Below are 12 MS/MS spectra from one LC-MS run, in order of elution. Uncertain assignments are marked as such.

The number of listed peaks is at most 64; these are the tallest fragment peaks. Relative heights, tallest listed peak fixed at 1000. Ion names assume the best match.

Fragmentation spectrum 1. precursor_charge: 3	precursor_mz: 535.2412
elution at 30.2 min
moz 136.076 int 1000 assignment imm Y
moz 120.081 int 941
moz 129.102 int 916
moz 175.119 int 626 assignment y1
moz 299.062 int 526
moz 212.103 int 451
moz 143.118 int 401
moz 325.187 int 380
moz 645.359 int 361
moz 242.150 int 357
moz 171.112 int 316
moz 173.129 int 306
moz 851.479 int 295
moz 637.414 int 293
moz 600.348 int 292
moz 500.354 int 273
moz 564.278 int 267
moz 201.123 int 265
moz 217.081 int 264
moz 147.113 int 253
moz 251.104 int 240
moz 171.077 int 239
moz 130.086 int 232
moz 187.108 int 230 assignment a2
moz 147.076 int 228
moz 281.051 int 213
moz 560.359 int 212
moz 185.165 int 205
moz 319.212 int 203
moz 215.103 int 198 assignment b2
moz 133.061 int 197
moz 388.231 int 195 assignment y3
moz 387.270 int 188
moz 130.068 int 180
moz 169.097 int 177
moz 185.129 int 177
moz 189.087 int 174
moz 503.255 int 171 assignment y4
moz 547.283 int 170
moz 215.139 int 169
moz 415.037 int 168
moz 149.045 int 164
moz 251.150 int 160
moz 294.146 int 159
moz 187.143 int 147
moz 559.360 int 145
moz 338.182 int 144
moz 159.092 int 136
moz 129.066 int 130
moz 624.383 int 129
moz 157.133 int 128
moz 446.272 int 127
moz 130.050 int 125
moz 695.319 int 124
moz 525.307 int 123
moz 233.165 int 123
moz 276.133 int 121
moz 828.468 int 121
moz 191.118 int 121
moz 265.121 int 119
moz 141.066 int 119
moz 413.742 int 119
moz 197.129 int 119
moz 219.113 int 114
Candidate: VDYGEYMDKN[Deamidated]NVR, 0.30

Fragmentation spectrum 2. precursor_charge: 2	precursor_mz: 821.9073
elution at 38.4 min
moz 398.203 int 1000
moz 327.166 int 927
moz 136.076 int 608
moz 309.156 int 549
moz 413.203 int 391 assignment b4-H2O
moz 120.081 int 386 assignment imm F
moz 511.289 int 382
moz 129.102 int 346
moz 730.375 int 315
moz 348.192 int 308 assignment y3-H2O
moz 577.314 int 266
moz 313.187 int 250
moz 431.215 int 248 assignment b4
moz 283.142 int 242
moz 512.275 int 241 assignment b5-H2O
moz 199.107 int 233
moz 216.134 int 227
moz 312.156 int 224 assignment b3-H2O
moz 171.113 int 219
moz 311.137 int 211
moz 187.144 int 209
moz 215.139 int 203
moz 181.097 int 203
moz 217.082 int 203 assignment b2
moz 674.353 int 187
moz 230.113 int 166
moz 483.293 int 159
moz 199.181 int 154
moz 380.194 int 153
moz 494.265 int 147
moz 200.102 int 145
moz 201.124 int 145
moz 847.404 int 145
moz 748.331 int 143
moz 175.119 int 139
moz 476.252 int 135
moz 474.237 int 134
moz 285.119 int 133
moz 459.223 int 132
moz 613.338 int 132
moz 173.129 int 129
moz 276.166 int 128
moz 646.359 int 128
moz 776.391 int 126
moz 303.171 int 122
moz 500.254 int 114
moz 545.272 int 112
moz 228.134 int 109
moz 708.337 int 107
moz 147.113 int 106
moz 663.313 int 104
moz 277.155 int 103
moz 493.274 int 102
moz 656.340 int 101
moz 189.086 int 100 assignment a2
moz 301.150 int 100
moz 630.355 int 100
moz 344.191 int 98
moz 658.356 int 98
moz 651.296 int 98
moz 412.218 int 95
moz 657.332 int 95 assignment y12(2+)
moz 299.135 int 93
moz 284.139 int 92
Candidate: DTLTVVTADHSHVFT, 0.35

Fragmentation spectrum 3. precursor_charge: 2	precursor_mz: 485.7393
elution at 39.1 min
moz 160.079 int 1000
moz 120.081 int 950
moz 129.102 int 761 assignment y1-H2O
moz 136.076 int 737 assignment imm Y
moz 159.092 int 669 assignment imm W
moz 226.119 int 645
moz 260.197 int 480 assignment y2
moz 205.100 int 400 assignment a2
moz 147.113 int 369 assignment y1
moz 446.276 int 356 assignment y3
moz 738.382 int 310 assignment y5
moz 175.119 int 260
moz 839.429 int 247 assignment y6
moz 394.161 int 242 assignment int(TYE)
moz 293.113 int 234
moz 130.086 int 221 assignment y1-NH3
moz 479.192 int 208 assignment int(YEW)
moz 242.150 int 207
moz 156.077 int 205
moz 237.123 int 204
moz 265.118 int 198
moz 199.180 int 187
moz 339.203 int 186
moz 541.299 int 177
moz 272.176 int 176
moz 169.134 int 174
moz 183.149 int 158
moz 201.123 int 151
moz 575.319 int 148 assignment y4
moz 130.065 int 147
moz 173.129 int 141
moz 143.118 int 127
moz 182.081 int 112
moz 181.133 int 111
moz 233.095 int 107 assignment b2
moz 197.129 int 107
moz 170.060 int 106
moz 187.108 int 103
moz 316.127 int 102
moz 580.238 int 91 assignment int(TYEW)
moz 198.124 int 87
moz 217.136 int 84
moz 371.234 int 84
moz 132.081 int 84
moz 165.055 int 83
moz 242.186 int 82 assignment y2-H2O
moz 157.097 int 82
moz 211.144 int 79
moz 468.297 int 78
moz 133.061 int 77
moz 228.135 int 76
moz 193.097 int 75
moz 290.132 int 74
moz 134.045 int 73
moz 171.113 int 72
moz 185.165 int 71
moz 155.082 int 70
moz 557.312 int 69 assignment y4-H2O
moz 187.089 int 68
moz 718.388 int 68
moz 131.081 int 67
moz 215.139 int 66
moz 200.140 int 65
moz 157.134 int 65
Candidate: MTYEWLK, 0.99
Monoisotopic mass: 969.4630 Da
Mass error: +1.1 ppm
Bonds covered: 6 of 6
Peptide ends: one end was not made by the enzyme
Residues whose order the peaks leave open: none

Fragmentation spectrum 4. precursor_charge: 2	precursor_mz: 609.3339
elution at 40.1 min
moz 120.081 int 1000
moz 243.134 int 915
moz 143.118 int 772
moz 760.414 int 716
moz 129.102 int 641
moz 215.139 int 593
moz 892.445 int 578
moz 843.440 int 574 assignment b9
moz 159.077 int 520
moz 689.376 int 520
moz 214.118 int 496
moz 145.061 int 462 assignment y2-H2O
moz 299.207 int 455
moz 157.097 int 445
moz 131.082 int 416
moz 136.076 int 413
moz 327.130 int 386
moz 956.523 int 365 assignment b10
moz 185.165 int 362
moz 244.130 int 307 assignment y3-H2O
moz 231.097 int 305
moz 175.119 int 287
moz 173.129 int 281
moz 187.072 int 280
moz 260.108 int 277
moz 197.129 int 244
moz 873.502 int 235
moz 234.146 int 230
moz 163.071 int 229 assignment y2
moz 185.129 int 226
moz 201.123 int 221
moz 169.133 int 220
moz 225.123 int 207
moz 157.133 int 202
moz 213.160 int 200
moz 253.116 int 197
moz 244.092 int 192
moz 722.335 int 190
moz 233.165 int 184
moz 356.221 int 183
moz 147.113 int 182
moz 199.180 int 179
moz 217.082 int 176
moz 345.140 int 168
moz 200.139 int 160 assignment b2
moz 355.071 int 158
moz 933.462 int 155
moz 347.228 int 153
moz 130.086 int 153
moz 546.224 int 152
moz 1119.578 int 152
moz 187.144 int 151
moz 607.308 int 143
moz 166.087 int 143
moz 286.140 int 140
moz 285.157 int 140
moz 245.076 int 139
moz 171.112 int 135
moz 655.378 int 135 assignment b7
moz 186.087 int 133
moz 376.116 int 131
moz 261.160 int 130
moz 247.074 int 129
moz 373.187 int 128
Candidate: KADIGVAMGIVGS, 0.80

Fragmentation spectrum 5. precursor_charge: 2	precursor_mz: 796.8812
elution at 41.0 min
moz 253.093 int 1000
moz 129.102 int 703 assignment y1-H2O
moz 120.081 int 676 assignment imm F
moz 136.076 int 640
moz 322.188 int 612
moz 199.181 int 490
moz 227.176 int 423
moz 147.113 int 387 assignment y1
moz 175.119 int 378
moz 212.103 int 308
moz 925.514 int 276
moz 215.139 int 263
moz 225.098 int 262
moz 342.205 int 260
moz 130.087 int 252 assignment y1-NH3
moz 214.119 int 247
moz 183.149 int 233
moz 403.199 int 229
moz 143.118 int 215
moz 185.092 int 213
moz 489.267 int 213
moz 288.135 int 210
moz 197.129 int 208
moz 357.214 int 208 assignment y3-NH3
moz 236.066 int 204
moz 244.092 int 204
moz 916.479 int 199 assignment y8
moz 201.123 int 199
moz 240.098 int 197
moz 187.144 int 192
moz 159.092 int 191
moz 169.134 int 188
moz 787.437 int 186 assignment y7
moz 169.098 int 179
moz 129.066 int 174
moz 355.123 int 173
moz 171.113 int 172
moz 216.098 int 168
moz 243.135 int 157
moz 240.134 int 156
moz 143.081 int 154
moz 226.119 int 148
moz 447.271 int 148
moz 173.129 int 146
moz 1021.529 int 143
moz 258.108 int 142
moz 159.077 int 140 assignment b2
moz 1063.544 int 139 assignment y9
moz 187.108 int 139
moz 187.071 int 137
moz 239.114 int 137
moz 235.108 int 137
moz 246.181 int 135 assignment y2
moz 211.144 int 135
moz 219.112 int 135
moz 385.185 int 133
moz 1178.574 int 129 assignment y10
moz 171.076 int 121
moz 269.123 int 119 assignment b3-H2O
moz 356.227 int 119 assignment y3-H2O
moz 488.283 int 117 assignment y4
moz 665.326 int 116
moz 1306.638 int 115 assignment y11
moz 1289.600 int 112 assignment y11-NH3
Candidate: ASQQDFEN[Deamidated]ALNQVK, 0.50; ASQQDFENALN[Deamidated]QVK, 0.45
The site of the modification is ambiguous.

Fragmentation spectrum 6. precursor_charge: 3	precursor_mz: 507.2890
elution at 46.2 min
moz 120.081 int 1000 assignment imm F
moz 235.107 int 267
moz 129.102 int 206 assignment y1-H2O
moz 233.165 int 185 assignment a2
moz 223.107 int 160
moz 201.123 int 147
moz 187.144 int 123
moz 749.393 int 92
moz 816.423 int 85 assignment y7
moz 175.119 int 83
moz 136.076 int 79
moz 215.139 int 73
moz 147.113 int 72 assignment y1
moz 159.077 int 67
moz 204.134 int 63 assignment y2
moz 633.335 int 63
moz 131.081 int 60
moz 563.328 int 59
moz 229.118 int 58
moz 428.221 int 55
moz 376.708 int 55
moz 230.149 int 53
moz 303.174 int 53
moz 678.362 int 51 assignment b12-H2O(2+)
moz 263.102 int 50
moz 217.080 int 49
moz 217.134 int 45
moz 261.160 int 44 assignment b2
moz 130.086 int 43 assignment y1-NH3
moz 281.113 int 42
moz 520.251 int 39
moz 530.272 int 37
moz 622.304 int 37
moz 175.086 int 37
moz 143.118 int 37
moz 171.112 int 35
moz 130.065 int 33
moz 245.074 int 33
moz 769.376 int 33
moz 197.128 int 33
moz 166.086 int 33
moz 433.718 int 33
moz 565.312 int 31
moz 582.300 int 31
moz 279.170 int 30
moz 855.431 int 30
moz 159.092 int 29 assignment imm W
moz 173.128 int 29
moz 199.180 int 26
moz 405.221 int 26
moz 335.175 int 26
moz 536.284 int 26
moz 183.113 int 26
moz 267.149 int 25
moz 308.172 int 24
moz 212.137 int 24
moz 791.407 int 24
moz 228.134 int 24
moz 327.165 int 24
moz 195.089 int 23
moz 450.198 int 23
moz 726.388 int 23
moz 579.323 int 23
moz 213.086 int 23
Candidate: FITLTKPTWLDGK, 0.40

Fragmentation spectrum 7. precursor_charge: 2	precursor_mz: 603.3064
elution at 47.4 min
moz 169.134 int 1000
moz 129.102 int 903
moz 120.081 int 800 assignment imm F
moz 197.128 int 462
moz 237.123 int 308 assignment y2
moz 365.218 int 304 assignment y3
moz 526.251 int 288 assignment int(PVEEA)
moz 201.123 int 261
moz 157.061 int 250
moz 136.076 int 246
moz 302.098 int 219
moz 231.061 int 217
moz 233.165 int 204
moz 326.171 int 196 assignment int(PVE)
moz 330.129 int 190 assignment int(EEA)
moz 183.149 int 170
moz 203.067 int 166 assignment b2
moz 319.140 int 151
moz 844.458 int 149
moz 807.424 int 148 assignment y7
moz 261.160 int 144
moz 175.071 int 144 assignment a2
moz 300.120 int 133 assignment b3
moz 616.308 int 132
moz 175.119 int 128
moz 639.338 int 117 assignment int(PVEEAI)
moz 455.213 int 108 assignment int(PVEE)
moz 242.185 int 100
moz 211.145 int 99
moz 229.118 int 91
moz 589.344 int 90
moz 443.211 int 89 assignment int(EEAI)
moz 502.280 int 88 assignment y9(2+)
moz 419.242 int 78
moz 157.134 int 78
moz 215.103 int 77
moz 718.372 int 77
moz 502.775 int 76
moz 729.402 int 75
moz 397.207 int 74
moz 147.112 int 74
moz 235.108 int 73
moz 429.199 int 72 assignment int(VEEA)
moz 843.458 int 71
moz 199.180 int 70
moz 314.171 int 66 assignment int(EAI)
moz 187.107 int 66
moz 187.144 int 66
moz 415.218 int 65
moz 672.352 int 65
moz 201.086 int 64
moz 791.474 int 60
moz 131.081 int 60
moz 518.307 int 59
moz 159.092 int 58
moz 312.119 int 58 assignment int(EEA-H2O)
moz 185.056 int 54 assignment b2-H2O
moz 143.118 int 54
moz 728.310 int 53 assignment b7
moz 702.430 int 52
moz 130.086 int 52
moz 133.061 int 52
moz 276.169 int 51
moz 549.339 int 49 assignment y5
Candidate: SDPVEEAIKFA, 0.99
Monoisotopic mass: 1204.5976 Da
Mass error: +0.6 ppm
Bonds covered: 7 of 10
Peptide ends: one end was not made by the enzyme
Residues whose order the peaks leave open: S1-D2, F10-A11

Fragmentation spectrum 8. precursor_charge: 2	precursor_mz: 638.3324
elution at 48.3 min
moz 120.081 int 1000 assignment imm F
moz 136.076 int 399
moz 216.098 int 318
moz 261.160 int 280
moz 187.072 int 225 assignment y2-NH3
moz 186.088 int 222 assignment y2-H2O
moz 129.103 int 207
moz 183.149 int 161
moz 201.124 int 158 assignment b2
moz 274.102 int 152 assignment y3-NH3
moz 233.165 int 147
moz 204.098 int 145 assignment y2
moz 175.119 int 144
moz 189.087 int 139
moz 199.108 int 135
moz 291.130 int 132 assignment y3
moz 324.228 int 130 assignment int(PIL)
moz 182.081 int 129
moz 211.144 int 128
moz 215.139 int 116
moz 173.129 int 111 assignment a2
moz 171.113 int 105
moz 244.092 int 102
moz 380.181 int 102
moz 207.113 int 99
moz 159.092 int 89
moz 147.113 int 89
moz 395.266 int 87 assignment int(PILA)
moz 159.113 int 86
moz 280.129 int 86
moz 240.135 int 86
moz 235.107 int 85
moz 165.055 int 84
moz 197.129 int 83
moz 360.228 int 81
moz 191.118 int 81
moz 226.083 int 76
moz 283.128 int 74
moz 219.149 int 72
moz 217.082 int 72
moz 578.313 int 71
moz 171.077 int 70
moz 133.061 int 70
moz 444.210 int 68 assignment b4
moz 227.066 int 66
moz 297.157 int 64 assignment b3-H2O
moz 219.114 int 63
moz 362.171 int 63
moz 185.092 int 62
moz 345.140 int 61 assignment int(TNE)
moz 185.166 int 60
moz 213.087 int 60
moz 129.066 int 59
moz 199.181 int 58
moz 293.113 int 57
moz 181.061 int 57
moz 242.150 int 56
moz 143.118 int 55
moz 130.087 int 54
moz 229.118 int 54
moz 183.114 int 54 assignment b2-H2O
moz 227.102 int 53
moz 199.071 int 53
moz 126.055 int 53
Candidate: VTNEPILAFSQG, 0.80

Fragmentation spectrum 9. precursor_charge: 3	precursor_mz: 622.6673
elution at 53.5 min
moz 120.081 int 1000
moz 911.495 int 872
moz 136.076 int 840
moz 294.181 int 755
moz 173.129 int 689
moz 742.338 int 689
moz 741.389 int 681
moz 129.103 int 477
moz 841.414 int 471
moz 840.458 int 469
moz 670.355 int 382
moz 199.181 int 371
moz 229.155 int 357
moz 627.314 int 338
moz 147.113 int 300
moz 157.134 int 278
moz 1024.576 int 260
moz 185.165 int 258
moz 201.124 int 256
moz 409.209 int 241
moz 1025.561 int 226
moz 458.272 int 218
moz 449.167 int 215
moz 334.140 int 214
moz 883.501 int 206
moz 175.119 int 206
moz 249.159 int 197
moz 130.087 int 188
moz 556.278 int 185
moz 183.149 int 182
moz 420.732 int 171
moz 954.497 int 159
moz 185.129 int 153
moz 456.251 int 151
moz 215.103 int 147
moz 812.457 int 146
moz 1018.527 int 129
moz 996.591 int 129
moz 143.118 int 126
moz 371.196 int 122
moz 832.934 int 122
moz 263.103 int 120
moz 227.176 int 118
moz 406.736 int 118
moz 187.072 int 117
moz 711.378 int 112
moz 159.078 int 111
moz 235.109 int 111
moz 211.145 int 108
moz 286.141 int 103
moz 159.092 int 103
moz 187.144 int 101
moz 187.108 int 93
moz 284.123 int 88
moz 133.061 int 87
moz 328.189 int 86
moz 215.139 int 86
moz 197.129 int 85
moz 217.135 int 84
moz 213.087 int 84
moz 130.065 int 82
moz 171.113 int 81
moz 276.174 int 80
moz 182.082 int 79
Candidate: unassigned

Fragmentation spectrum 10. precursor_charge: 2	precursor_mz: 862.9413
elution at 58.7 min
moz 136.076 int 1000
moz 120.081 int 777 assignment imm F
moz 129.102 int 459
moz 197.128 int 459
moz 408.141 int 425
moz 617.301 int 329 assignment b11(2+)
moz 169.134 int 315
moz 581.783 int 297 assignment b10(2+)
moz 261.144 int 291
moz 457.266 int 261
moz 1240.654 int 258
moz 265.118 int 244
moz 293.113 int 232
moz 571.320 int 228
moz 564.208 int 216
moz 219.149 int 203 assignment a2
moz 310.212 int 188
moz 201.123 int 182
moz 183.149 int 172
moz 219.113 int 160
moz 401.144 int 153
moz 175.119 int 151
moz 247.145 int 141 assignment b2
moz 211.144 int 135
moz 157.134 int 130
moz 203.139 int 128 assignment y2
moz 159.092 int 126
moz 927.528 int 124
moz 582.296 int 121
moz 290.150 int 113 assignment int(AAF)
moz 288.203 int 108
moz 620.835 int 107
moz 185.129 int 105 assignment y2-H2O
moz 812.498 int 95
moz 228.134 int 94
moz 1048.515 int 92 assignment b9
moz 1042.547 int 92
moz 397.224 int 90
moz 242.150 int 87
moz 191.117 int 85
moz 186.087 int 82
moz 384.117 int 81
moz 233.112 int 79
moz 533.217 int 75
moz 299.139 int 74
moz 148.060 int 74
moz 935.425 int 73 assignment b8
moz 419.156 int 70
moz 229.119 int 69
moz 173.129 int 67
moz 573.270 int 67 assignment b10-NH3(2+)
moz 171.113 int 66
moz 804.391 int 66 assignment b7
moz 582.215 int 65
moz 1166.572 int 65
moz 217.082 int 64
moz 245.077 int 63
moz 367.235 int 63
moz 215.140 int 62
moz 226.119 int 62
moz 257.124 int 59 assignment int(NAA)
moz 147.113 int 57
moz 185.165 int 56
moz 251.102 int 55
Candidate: VFQDKDAMLNAAFALA, 0.80

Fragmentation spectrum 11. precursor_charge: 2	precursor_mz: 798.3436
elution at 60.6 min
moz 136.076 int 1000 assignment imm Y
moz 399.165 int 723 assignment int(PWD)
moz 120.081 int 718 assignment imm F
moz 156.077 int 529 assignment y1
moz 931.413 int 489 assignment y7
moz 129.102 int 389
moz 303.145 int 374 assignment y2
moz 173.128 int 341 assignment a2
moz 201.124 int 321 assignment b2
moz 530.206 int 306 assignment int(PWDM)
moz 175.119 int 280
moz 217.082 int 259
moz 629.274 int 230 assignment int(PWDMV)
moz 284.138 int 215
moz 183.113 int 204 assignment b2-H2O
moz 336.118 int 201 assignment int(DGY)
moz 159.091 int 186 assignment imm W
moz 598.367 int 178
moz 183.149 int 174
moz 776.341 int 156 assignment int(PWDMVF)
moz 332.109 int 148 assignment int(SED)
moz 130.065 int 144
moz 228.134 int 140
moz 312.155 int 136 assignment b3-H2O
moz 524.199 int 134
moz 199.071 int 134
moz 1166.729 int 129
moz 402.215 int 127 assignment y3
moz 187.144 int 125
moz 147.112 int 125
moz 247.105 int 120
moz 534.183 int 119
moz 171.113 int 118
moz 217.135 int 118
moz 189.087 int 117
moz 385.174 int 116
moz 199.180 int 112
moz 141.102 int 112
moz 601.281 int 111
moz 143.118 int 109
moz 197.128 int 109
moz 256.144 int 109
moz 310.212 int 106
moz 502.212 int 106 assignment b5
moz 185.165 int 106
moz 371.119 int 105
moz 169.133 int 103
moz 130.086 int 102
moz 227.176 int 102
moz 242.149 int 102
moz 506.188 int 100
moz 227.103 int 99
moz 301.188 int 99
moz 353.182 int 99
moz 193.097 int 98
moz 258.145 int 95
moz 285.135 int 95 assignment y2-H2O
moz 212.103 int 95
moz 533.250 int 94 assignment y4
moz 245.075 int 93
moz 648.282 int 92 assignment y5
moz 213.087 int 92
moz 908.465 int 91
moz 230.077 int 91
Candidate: ISEDGYPWDMVFH, 0.99
Monoisotopic mass: 1594.6762 Da
Mass error: -2.2 ppm
Bonds covered: 8 of 12
Peptide ends: one end was not made by the enzyme
Residues whose order the peaks leave open: I1-S2, E3-G5, P7-W8

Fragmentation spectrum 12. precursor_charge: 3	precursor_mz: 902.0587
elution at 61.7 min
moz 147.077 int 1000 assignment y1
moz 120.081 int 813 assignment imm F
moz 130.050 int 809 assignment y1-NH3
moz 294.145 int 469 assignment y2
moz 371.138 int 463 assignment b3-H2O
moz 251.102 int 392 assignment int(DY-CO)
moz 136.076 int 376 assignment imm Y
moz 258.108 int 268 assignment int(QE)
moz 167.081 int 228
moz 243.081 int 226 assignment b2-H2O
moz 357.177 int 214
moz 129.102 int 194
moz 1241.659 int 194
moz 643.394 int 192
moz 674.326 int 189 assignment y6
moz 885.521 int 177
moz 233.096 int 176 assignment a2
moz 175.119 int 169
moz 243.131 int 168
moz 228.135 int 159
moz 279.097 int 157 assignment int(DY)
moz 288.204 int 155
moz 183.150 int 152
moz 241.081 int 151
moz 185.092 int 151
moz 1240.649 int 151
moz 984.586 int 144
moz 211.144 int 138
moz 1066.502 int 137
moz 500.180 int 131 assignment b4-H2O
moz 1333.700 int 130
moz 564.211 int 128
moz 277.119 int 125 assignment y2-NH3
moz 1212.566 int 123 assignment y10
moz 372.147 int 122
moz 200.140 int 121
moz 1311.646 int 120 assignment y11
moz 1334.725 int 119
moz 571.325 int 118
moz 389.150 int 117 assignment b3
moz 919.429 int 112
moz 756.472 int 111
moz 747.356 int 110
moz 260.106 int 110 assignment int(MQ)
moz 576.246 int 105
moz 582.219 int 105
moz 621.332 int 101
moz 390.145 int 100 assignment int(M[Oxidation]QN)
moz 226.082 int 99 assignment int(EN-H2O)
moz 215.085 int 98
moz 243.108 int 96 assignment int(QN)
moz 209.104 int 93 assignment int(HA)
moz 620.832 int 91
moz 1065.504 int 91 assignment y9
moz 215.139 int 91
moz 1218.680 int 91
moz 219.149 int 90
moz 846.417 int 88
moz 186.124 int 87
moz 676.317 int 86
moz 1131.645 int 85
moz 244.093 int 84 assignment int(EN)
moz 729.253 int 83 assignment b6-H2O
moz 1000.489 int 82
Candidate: EMQENDASM[Oxidation]QNVVFDYLHATAFQ, 0.90
Monoisotopic mass: 2703.1581 Da
Mass error: -1.4 ppm
Bonds covered: 7 of 22
Peptide ends: one end was not made by the enzyme
Residues whose order the peaks leave open: E1-Q3, E4-V12, D15-L17, H18-A21

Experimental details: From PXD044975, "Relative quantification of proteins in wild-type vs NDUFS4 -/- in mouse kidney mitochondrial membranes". Taxon: Mus musculus. The sample: material: kidney mitochondrial membranes; genotype: wild type; health: healthy; time: age 4-5 weeks. The protease here was trypsin. The spectra come from Q Exactive HF, and fragmentation was by HCD.